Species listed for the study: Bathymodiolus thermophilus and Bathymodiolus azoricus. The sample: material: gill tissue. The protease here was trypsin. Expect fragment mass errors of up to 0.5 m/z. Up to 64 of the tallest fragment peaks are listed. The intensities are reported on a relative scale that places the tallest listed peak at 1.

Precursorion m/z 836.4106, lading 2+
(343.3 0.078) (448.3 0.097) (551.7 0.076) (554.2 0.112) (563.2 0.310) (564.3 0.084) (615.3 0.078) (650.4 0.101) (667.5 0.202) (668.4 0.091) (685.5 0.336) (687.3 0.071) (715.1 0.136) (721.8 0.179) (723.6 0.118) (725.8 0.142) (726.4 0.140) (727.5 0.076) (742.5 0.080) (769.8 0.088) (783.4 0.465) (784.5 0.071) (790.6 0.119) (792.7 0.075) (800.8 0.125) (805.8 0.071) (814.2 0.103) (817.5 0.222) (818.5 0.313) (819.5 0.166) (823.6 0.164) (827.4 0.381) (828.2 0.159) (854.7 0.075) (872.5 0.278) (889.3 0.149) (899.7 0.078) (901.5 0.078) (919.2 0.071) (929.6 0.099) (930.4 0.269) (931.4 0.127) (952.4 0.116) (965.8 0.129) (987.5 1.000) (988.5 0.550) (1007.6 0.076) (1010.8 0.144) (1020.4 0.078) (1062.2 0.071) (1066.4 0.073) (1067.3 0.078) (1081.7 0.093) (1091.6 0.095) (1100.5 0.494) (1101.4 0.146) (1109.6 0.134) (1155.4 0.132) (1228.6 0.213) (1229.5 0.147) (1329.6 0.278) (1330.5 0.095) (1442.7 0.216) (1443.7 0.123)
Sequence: TQLTQLGFGYDWSR
Assignment confidence: almost certain, 99%
Calculated monoisotopic mass: 1670.8053 Da
Matched intensity: 65%
Backbone bonds with an ion: 10 of 13
Measured neutral mass: 1670.807 Da
Residues the ladder does not order: T1-Q2, W12-R14
Assignments: b3 343.3, y3 448.3, b5-H2O 554.2, y4 563.2, y4 isotope 564.3, y10^2 615.3, b6-H2O 667.5, b6 685.5, y12^2 721.8, y5 726.4, y5 isotope 727.5, b7 742.5, y6 783.4, y6 isotope 784.5, parent-H2O^2 827.4, b8-NH3 872.5, b9-NH3 929.6, y7 930.4, y7 isotope 931.4, y8 987.5, y8 isotope 988.5, b10-H2O 1091.6, y9 1100.5, y9 isotope 1101.4, b10 1109.6, y10 1228.6, y10 isotope 1229.5, y11 1329.6, y11 isotope 1330.5, y12 1442.7, y12 isotope 1443.7